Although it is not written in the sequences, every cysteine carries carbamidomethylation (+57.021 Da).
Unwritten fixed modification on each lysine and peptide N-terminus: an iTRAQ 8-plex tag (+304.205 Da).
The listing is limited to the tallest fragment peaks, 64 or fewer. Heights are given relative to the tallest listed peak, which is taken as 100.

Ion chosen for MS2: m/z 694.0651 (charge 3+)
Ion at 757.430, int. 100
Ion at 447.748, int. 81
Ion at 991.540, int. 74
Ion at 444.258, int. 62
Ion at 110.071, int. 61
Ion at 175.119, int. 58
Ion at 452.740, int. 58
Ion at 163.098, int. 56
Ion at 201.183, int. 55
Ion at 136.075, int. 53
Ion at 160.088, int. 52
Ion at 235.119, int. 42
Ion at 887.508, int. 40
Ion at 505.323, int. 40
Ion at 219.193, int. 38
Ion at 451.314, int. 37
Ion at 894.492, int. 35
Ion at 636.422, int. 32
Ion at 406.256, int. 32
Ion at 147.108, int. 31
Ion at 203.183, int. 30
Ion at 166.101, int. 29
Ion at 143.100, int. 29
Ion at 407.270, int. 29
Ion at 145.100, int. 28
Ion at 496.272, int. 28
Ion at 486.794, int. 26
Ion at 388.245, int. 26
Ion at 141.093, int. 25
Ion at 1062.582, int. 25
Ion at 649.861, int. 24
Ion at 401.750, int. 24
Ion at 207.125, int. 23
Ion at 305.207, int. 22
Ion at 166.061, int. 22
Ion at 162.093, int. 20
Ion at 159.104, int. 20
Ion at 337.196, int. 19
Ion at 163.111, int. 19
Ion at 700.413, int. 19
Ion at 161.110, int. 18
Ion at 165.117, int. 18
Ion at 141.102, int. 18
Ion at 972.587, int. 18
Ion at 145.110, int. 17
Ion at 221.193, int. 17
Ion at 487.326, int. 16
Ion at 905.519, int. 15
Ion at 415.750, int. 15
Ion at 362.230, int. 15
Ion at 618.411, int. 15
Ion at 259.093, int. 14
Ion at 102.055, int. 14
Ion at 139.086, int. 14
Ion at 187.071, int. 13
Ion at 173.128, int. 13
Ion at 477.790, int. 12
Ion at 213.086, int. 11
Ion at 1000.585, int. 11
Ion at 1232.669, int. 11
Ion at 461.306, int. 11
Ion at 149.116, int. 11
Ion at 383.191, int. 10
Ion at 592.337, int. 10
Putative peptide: TVLTEGIAPHGGQLINR
Certainty: 99%
Close rivals: none found
PTMs: only the fixed ones
Chemical formula: C84[13C]7H154N27[15N]O27
Error: -0.4 ppm
Share of listed intensity explained: 36%
From protein: Sulfate adenylyltransferase (sat, B0JW81)
Position in protein: 2-18
Protein's organism: Microcystis aeruginosa
Assignments:
757.43,y7
447.75,y8^2
991.54,y9
110.07,Imm-H
175.12,y1
887.51,b6-H2O
505.32,b2
894.49,y8
406.26,b1
496.27,y9^2
1062.58,y10
700.41,y6
487.33,b2-H2O
905.52,b6
618.41,b3
102.06,Imm-E
1000.59,b7-H2O
1232.67,y12

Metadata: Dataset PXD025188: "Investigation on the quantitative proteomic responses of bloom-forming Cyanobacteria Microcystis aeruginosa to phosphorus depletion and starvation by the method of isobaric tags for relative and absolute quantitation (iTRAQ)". Sample from Microcystis aeruginosa. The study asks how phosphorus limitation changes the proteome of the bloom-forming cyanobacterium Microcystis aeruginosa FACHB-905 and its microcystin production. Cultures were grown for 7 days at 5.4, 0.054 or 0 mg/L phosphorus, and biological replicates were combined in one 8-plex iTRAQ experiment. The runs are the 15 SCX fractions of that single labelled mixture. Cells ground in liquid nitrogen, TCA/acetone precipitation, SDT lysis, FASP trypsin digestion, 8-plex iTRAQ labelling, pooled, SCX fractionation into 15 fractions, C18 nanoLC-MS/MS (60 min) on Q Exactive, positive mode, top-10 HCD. Experimental condition: strain: FACHB-905; material: cells; medium: BG-11 with varied phosphorus; time: 7 days; mixed conditions: phosphorus 5.4 mg/L (2 replicates), 0.054 mg/L (3 replicates), 0 mg/L (3 replicates); fraction: SCX fraction 10. Digestion of the proteins employed trypsin. The instrument was Q Exactive HF, and the fragmentation method was HCD.